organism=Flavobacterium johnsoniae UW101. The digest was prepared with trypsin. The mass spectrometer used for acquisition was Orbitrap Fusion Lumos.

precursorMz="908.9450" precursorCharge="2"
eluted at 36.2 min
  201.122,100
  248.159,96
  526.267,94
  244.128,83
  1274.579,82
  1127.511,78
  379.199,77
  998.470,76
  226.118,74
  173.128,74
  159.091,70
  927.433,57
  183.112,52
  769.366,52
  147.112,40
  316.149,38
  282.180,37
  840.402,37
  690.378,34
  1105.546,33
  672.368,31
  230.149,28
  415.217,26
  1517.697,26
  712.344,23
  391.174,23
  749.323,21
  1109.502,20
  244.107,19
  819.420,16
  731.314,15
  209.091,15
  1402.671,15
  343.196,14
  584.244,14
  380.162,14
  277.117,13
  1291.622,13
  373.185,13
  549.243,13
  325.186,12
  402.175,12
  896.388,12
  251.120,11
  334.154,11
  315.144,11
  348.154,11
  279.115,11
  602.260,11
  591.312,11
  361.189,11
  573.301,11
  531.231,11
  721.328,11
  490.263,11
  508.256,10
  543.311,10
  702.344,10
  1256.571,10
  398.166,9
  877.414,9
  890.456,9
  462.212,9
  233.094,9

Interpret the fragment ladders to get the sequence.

The precursor ion at m/z 908.9450 carries charge 2+, so its neutral mass is 1815.875 Da.

Series: y; read from: C-terminus; start: water plus a proton (19.018):
y1 147.112: +128.094 = K
y2 248.159: +101.047 = T
y3 379.199: +131.040 = M
y4 526.267: +147.068 = F
y5 712.344: +186.077 = W
y6 769.366: +57.022 = G
y7 840.402: +71.036 = A
y8 927.433: +87.031 = S
y9 998.470: +71.037 = A
y10 1127.511: +129.041 = E
y11 1274.579: +147.068 = F
y12 1402.671: +128.092 = K
y13 1517.697: +115.026 = D
How far from the last y ion to MH+? 299.19 = residues left unassigned

Take a proton (1.007) as the start and read the b series from the N-terminus:
b2 201.122: +200.115 = a mass that would fit L/I + S, or T + V
b4 415.217: +214.095 = a mass that would fit D + V
b5 543.311: +128.094 = K
b6 690.378: +147.067 = F
b7 819.420: +129.042 = E
b8 890.456: +71.036 = A
b 1105.546: +215.090 = a mass that would fit N + T, or Q + S
b 1291.622: +186.076 = W

b 201.122 plus y 1517.697 differs from the neutral mass plus two protons by 99.07 = V

Result: [gap 200.115]VDKFEASAGWFMTK, incomplete where a mass is shown.

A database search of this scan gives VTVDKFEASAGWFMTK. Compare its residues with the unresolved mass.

200.115 = VT (calculated 200.116)
Its calculated mass is 1815.887 Da, and the precursor gives 1815.875.

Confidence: 99%
Labelled peaks: y1 (147.112), y2 (248.159), y3 (379.199), y4 (526.267), y5 (712.344), y6 (769.366), y7 (840.402), y8 (927.433), y9 (998.470), y10 (1127.511), y11 (1274.579), y12 (1402.671), y13 (1517.697), b2 (201.122), b4 (415.217), b5 (543.311), b6 (690.378), b7 (819.420), b8 (890.456), b11 (1105.546), b12 (1291.622), y2-H2O (230.149), y3-H2O (361.189), y4-H2O (508.256), y10-H2O (1109.502), y11-H2O (1256.571), b2-H2O (183.112), b3-H2O (282.180), b6-H2O (672.368), a2 (173.128), MT internal (233.094), GW internal (244.107), DK internal (244.128), FM-CO internal (251.120), FE internal (277.117), FM internal (279.115), AGW internal (315.144), TVD internal (316.149), WF internal (334.154), VDK internal (343.196), FEA internal (348.154), FMT internal (380.162), GWF internal (391.174), SAGW internal (402.175), AGWF internal (462.212), VDKF internal (490.263), imm(W) (159.091)